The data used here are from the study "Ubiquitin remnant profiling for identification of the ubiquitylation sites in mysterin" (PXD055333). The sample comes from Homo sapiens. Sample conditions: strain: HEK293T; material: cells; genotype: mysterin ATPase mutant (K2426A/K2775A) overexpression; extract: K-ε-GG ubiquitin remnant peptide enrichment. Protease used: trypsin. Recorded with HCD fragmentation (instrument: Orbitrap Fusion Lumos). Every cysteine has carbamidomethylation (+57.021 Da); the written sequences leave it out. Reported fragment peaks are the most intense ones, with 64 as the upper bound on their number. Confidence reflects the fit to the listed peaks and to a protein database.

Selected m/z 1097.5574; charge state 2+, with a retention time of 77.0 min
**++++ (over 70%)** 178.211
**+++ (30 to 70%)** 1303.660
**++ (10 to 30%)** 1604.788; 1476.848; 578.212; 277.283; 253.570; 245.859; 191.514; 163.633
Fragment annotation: 1303.660 y12, 1604.788 y15 +SVD
Best match: ALK[+114.0429]YSVDPSIVNISDEMAK
Probability correct: 60%
Precursor neutral mass: 2193.100 Da